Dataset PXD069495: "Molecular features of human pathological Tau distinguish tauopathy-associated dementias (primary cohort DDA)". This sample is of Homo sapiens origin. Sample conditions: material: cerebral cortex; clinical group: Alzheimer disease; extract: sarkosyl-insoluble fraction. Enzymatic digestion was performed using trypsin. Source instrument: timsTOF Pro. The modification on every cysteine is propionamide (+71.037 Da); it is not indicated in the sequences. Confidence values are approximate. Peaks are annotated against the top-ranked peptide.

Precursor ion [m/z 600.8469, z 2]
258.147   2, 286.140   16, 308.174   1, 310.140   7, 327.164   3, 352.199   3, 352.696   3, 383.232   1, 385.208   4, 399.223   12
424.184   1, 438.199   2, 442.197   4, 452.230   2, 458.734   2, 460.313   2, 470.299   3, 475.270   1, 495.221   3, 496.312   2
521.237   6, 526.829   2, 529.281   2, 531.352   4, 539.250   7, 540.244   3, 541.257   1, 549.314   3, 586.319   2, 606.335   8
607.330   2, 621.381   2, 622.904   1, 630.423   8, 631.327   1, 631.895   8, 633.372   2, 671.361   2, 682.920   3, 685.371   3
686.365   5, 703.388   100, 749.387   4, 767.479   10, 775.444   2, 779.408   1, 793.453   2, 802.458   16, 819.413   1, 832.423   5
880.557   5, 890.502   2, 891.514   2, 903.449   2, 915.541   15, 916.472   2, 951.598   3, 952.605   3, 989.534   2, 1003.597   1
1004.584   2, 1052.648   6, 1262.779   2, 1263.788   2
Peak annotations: a3 = 258.147, b3 = 286.140, y7^2 = 352.199, b4 = 399.223, y4-NH3 = 475.270, y5 = 549.314, y6 = 606.335, y7-NH3 = 686.365, y7 = 703.388, y8 = 802.458, y9 = 915.541
Best hit: DGILVPGGFGIR
Probability: 0.90
Modifications: none; Chemical formula: C55H89N15O15; Precursor mass error: +10.8 ppm; Cleavages seen: 5 of 11; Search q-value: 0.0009; Taxon: Homo sapiens; Cleavage: one end was not made by the enzyme